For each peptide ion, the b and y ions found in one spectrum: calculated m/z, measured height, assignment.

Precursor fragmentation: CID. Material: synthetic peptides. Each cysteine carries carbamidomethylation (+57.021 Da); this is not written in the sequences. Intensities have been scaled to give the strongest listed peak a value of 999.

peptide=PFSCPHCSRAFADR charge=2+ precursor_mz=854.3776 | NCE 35
(245.128,16) "b_2"
(290.146,15) "y_2"
(332.160,47) "b_3"
(361.183,19) "y_3"
(443.670,4) "b_7^2"
(487.186,6) "b_8^2"
(492.191,61) "b_4"
(508.251,58) "y_4"
(560.259,8) "y_9^2"
(565.237,17) "b_9^2"
(579.289,151) "y_5"
(589.244,19) "b_5"
(600.755,66) "b_10^2"
(608.786,150) "y_10^2"
(674.290,46) "b_11^2"
(688.801,45) "y_11^2"
(709.808,42) "b_12^2"
(726.303,73) "b_6"
(732.317,131) "y_12^2"
(735.390,11) "y_6"
(767.322,228) "b_13^2"
(805.851,91) "y_13^2"
(822.422,103) "y_7"
(886.333,31) "b_7"
(973.365,19) "b_8"
(982.452,7) "y_8"
(1119.511,3) "y_9"
(1129.467,84) "b_9"
(1200.504,151) "b_10"
(1216.564,11) "y_10"
(1347.572,20) "b_11"
(1376.595,4) "y_11"
(1418.609,32) "b_12"
(1463.627,2) "y_12"
(1533.636,999) "b_13"

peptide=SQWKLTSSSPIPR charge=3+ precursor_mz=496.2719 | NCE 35
(175.119,18) "y_1"
(193.132,1) "y_3^2"
(216.098,175) "b_2"
(241.658,240) "y_4^2"
(272.172,104) "y_2"
(285.174,85) "y_5^2"
(322.182,3) "b_5^2"
(328.690,25) "y_6^2"
(372.706,68) "b_6^2"
(385.256,51) "y_3"
(402.177,42) "b_3"
(416.222,51) "b_7^2"
(422.730,9) "y_8^2"
(459.738,87) "b_8^2"
(479.272,97) "y_9^2"
(482.309,907) "y_4"
(503.254,40) "b_9^2"
(530.272,13) "b_4"
(543.319,61) "y_10^2"
(551.780,13) "b_10^2"
(569.341,130) "y_5"
(608.322,15) "b_11^2"
(636.359,999) "y_11^2"
(643.356,20) "b_5"
(656.373,60) "y_6"
(700.388,3) "y_12^2"
(743.405,50) "y_7"
(744.404,70) "b_6"
(831.436,40) "b_7"
(844.452,6) "y_8"
(918.468,42) "b_8"
(957.536,7) "y_9"
(1005.500,69) "b_9"
(1102.553,1) "b_10"

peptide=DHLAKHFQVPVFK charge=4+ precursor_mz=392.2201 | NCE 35
(147.113,28) "y_1"
(189.108,1) "b_5^3"
(197.128,12) "y_3^2"
(219.111,11) "b_4^2"
(234.794,4) "b_6^3"
(245.655,406) "y_4^2"
(253.093,34) "b_2"
(283.158,1) "b_5^2"
(283.817,1) "b_7^3"
(294.181,141) "y_2"
(295.189,41) "y_5^2"
(326.503,44) "b_8^3"
(351.688,31) "b_6^2"
(359.218,54) "y_6^2"
(359.526,600) "b_9^3"
(366.177,17) "b_3"
(377.222,87) "y_9^3"
(393.250,2) "y_3"
(400.901,5) "y_10^3"
(424.900,40) "b_11^3"
(425.222,40) "b_7^2"
(432.753,41) "y_7^2"
(437.214,8) "b_4"
(438.596,51) "y_11^3"
(484.282,13) "y_12^3"
(489.251,148) "b_8^2"
(490.302,999) "y_4"
(538.785,261) "b_9^2"
(565.309,14) "b_5"
(565.329,14) "y_9^2"
(587.312,38) "b_10^2"
(589.371,34) "y_5"
(636.846,67) "b_11^2"
(702.368,1) "b_6"
(710.380,1) "b_12^2"
(717.429,1) "y_6"
(849.437,2) "b_7"
(977.495,1) "b_8"

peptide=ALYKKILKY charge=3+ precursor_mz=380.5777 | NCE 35
(182.081,29) "y_1"
(185.128,63) "b_2"
(212.134,1) "y_3^2"
(238.647,1) "b_4^2"
(268.676,45) "y_4^2"
(302.694,8) "b_5^2"
(310.176,17) "y_2"
(332.723,14) "y_5^2"
(348.192,5) "b_3"
(359.237,27) "b_6^2"
(396.771,39) "y_6^2"
(415.779,1) "b_7^2"
(423.260,55) "y_3"
(476.287,4) "b_4"
(478.302,999) "y_7^2"
(479.826,84) "b_8^2"
(534.844,192) "y_8^2"
(536.344,29) "y_4"
(604.382,23) "b_5"
(664.439,37) "y_5"
(717.466,2) "b_6"
(792.534,10) "y_6"
(830.550,6) "b_7"

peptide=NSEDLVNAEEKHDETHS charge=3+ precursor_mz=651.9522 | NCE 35
(202.082,41) "b_2"
(237.103,1) "y_4^2"
(243.109,10) "y_2"
(331.125,39) "b_3"
(344.156,34) "y_3"
(363.146,22) "y_6^2"
(427.194,25) "y_7^2"
(446.152,41) "b_4"
(473.199,35) "y_4"
(491.715,31) "y_8^2"
(556.236,21) "y_9^2"
(559.236,27) "b_5"
(588.226,41) "y_5"
(591.755,51) "y_10^2"
(615.286,6) "b_11^2"
(648.776,3) "y_11^2"
(658.304,5) "b_6"
(683.815,8) "b_12^2"
(698.310,242) "y_12^2"
(725.285,51) "y_6"
(741.329,33) "b_13^2"
(754.852,255) "y_13^2"
(772.347,7) "b_7"
(805.850,117) "b_14^2"
(812.366,787) "y_14^2"
(843.384,5) "b_8"
(853.380,24) "y_7"
(856.374,15) "b_15^2"
(876.887,999) "y_15^2"
(920.403,200) "y_16^2"
(972.427,4) "b_9"
(982.422,14) "y_8"
(1101.469,9) "b_10"
(1111.465,6) "y_9"
(1182.502,2) "y_10"
(1229.564,4) "b_11"
(1296.545,3) "y_11"

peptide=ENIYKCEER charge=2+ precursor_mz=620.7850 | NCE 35
(175.119,28) "y_1"
(244.093,224) "b_2"
(297.121,1) "y_4^2"
(304.162,629) "y_2"
(357.177,158) "b_3"
(361.169,60) "y_5^2"
(404.687,2) "b_6^2"
(433.204,139) "y_3"
(442.700,228) "y_6^2"
(469.208,3) "b_7^2"
(499.242,328) "y_7^2"
(520.240,48) "b_4"
(533.729,8) "b_8^2"
(556.264,501) "y_8^2"
(593.235,987) "y_4"
(648.335,14) "b_5"
(721.330,850) "y_5"
(808.366,29) "b_6"
(884.393,999) "y_6"
(937.408,334) "b_7"
(997.477,151) "y_7"
(1066.451,78) "b_8"
(1111.520,4) "y_8"

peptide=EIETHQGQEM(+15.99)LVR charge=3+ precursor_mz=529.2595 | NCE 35
(175.119,228) "y_1"
(243.134,50) "b_2"
(267.657,106) "y_4^2"
(274.187,385) "y_2"
(305.645,2) "b_5^2"
(332.178,278) "y_5^2"
(369.674,8) "b_6^2"
(372.177,31) "b_3"
(387.271,465) "y_3"
(396.208,193) "y_6^2"
(398.185,220) "b_7^2"
(424.718,210) "y_7^2"
(462.215,44) "b_8^2"
(473.224,19) "b_4"
(488.748,248) "y_8^2"
(534.307,363) "y_4"
(557.277,364) "y_9^2"
(600.253,23) "b_10^2"
(607.801,980) "y_10^2"
(610.283,28) "b_5"
(663.349,846) "y_5"
(672.322,999) "y_11^2"
(706.330,48) "b_12^2"
(728.864,22) "y_12^2"
(738.342,1) "b_6"
(791.408,38) "y_6"
(795.363,23) "b_7"
(848.429,28) "y_7"
(923.422,1) "b_8"
(976.488,3) "y_8"

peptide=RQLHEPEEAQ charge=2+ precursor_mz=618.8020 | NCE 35
(218.114,42) "y_2"
(285.167,18) "b_2"
(332.680,5) "b_5^2"
(347.156,17) "y_3"
(381.206,16) "b_6^2"
(398.251,74) "b_3"
(445.728,81) "b_7^2"
(476.199,5) "y_4"
(476.722,2) "y_8^2"
(510.249,496) "b_8^2"
(535.310,351) "b_4"
(545.767,999) "b_9^2"
(573.251,775) "y_5"
(664.353,962) "b_5"
(702.294,82) "y_6"
(761.405,15) "b_6"
(839.353,70) "y_7"
(890.448,95) "b_7"
(952.437,18) "y_8"
(1019.490,137) "b_8"
(1080.496,5) "y_9"
(1090.528,204) "b_9"

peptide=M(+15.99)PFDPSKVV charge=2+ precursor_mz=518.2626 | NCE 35
(217.155,213) "y_2"
(245.095,134) "b_2"
(265.171,88) "y_5^2"
(322.684,3) "y_6^2"
(345.250,36) "y_3"
(392.164,108) "b_3"
(396.219,39) "y_7^2"
(410.189,145) "b_7^2"
(432.282,32) "y_4"
(444.745,45) "y_8^2"
(459.723,999) "b_8^2"
(507.191,460) "b_4"
(529.334,529) "y_5"
(604.244,12) "b_5"
(644.361,144) "y_6"
(691.276,144) "b_6"
(791.430,205) "y_7"
(819.371,613) "b_7"
(888.483,49) "y_8"
(918.439,128) "b_8"